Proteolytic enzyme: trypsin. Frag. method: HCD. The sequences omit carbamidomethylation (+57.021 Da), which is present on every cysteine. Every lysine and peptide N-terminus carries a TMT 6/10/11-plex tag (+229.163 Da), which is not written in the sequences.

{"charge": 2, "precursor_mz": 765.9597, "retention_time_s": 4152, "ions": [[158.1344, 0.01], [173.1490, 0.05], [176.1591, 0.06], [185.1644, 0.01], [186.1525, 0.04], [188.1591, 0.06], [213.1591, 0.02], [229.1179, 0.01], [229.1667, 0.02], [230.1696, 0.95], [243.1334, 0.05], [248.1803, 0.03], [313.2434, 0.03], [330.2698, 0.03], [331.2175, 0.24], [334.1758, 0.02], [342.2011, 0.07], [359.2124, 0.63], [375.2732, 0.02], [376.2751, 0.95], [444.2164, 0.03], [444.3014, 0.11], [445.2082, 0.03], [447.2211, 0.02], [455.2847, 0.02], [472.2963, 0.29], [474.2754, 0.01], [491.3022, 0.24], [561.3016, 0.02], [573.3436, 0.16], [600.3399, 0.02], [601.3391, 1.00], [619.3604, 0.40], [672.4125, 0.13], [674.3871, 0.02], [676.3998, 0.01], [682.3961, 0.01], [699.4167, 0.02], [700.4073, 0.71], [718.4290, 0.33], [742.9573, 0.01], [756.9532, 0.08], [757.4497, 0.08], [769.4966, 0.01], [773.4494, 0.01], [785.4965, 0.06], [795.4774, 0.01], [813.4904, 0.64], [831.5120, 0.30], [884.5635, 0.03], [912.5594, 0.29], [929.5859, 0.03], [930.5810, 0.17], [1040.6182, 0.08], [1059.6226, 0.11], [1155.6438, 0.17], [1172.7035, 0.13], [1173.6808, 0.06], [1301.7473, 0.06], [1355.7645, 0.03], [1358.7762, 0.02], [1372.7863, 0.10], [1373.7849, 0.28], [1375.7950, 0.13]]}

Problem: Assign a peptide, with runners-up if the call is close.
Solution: ELEVLVQDK (almost certain)

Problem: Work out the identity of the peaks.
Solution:
b3: 601.3391
tag ion: 230.1696
y1: 376.2751
b4: 700.4073
b5: 813.4904
b1: 359.2124
y3: 619.3604
y4: 718.4290
y5: 831.5120
b6: 912.5594
b2: 472.2963
y2: 491.3022
a1: 331.2175
y6: 930.5810
b8: 1155.6438
a3: 573.3436
a4: 672.4125
y8: 1172.7035
a2: 444.3014
y7: 1059.6226
precursor-NH3^2: 757.4497
b7: 1040.6182
precursor-H2O^2: 756.9532
int. LEV: 342.2011
a5: 785.4965
int. LE: 243.1334
a6: 884.5635
int. VL: 213.1591
int. LEVL: 455.2847
y2-NH3: 474.2754
int. VL-CO: 185.1644
b4-H2O: 682.3961
b5-H2O: 795.4774
int. EV: 229.1179

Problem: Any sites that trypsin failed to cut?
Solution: The peptide contains none.